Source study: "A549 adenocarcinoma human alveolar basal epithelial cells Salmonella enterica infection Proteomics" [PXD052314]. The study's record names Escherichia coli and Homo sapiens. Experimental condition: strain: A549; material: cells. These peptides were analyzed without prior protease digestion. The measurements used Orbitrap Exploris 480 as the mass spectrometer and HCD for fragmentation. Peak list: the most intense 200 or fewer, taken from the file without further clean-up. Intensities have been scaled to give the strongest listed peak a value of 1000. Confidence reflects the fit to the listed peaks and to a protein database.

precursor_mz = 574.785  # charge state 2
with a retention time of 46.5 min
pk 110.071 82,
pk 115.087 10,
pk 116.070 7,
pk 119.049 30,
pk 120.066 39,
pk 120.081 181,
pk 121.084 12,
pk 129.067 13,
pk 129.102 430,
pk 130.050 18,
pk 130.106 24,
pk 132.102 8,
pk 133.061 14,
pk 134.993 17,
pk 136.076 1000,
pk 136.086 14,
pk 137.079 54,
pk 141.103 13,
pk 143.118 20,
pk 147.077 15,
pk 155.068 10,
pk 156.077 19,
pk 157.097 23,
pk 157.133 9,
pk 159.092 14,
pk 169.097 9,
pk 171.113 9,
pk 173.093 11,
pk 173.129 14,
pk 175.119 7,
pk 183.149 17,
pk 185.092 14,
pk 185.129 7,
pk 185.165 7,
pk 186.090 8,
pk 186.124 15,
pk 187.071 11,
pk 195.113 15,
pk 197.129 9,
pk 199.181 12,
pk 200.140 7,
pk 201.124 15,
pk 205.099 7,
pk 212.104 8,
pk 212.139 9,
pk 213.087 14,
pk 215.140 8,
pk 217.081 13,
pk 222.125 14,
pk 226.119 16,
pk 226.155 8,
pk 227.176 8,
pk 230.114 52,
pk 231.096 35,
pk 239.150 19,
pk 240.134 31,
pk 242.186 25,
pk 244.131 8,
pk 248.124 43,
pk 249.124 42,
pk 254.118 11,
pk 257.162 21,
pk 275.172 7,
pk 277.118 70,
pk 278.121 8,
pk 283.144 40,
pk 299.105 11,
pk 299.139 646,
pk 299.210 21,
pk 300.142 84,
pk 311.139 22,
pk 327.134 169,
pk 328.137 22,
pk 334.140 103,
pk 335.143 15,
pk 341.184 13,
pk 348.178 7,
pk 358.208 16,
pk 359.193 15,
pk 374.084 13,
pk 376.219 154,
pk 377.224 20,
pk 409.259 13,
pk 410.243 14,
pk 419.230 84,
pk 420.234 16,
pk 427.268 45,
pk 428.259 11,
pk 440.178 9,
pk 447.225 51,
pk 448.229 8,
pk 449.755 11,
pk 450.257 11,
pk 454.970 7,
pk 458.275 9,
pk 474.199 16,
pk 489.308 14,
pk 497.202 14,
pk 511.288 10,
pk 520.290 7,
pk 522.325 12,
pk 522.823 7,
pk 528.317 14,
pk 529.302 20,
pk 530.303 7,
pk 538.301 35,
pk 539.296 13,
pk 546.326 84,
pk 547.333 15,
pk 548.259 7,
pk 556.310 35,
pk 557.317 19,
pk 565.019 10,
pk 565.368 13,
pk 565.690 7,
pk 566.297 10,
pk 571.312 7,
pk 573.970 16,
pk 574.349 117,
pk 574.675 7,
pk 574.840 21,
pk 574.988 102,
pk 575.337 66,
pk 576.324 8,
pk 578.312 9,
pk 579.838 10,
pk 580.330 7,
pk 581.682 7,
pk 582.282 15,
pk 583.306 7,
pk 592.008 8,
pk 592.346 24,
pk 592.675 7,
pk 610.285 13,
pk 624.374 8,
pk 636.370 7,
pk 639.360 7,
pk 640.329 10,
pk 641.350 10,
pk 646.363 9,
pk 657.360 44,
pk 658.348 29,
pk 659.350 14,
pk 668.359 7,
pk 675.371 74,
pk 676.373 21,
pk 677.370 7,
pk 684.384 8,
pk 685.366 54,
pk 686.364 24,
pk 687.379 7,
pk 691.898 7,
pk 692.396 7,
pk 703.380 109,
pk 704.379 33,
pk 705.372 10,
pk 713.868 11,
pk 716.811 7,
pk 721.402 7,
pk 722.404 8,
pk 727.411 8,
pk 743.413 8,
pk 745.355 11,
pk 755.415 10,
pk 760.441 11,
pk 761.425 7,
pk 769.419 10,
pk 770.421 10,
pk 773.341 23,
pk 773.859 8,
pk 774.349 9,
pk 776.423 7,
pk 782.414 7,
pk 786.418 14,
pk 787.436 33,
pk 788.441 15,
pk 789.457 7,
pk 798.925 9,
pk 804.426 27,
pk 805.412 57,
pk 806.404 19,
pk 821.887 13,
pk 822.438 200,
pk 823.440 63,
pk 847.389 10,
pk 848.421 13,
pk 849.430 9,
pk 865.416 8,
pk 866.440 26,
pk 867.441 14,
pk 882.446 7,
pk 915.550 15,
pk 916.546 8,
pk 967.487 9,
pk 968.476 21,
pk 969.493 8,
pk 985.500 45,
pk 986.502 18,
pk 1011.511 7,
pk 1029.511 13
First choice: YYFEGIKQT [very high]
Modifications: none; Chemical formula: C55H77N11O16; Matched intensity: 59%; Bond coverage: 8 of 8; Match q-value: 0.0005; Measured neutral mass: 1147.555 Da; Residues whose order the peaks leave open: none
Identified fragments: y1+ +T at 120.066 | y2+ +Q at 248.124 | y3+ +K at 376.219 | y4+ +I at 489.308 | y5+ +G at 546.326 | y6+ +E at 675.371 | y7+ +F at 822.438 | y8+ +Y at 985.500 | b2+ +YY at 327.134 | b3+ +F at 474.199 | b8+ at 1029.511 | y2-H2O+ at 230.114 | y2-NH3+ at 231.096 | y3-H2O+ at 358.208 | y3-NH3+ at 359.193 | y5-H2O+ at 528.317 | y5-NH3+ at 529.302 | y6-H2O+ at 657.360 | y6-NH3+ at 658.348 | y7-H2O+ at 804.426 | y7-NH3+ at 805.412 | y8-H2O+ at 967.487 | y8-NH3+ at 968.476 | a2+ at 299.139 | internal GI-CO at 143.118 | internal GI at 171.113 | internal EG at 187.071 | internal IK at 242.186 | internal FE-CO at 249.124 | internal KQ at 257.162 | internal FE at 277.118 | internal YF-CO at 283.144 | internal GIK at 299.210 | internal YF at 311.139 | internal FEG at 334.140 | internal GIKQ at 427.268 | internal FEGI at 447.225 | internal YFEG at 497.202 | imm. F at 120.081 | imm. Y at 136.076 | imm. F M+1 at 121.084 | imm. Y M+1 at 137.079 | internal FE M+1 at 278.121 | a2+ M+1 at 300.142 | b2+ M+1 at 328.137 | internal FEG M+1 at 335.143 | y3+ M+1 at 377.224 | internal FEGI M+1 at 448.229 | y5-NH3+ M+1 at 530.303 | y5+ M+1 at 547.333 | y6-NH3+ M+1 at 659.350 | y6+ M+1 at 676.373 | y6+ M+2 at 677.370 | y7+ M+1 at 823.440 | y8+ M+1 at 986.502